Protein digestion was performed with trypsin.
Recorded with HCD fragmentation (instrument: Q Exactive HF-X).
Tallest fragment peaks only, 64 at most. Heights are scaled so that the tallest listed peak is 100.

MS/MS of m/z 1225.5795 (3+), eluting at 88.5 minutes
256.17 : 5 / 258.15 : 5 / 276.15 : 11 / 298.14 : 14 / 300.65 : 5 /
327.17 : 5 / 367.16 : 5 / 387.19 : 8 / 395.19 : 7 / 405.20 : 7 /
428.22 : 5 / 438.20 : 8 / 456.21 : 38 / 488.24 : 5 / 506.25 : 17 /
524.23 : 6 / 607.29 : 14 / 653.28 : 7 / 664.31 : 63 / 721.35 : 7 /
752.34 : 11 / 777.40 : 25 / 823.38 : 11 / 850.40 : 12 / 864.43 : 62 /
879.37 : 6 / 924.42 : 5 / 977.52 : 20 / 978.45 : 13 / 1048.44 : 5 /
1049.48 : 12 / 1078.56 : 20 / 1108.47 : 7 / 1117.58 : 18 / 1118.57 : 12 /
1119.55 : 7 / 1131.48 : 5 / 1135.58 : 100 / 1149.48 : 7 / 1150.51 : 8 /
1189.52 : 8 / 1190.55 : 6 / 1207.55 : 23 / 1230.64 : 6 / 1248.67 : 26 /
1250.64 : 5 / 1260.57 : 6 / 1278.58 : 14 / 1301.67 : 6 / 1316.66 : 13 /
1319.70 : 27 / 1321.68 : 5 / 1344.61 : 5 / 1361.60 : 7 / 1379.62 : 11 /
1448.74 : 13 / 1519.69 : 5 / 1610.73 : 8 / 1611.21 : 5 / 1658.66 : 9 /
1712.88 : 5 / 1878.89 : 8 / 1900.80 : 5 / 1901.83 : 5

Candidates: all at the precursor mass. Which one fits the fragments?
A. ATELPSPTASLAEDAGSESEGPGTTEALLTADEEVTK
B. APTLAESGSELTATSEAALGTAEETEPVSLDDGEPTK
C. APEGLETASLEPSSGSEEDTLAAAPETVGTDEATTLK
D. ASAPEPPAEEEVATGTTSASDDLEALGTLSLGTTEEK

D, that is, ASAPEPPAEEEVATGTTSASDDLEALGTLSLGTTEEK. b and y ions matched: 0 for A, 2 for B, 3 for C and 22 for D.

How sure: 0.99
Explained peaks: 276.15 y2; 405.20 y3; 506.25 y4; 607.29 y5; 664.31 y6; 777.40 y7; 864.43 y8; 977.52 y9; 1078.56 y10; 1135.58 y11; 1248.67 y12; 1319.70 y13; 1448.74 y14; 1878.89 y18; 327.17 b4; 456.21 b5; 721.35 b8; 850.40 b9; 1108.47 b11; 1207.55 b12; 1278.58 b13; 1379.62 b14; 258.15 y2-H2O; 387.19 y3-H2O; 1117.58 y11-H2O; 1118.57 y11-NH3; 1190.55 y24-NH3++; 438.20 b5-H2O; 1189.52 b12-H2O; 1260.57 b13-H2O; 1361.60 b14-H2O; 1519.69 b16-H2O; 428.22 a5; 298.14 internal APE; 395.19 internal APEP; 524.23 internal PPAEE; 653.28 internal PPAEEE